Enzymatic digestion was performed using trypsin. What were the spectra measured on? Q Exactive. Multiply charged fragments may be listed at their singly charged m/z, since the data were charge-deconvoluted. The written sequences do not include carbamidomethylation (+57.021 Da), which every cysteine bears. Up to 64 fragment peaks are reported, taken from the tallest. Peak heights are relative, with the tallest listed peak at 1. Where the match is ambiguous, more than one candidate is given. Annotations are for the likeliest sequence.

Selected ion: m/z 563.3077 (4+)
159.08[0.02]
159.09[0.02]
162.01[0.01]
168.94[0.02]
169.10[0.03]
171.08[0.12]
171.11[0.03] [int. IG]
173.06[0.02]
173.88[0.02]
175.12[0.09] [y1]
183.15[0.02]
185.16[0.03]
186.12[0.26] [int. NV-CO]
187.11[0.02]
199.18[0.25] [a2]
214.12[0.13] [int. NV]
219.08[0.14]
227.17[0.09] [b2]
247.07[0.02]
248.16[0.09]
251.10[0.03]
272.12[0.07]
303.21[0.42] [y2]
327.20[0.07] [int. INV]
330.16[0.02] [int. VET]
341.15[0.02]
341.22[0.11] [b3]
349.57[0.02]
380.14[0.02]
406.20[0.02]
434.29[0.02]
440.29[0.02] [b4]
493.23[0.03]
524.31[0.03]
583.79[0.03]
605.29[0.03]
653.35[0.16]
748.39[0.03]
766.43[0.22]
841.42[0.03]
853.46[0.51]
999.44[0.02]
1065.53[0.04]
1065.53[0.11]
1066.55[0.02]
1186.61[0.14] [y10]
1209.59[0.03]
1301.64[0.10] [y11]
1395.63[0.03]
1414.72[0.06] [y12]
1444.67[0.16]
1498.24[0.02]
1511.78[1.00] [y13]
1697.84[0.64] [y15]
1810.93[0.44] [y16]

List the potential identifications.
IINVIGEPIDERGPVETDKR
Match confidence: almost certain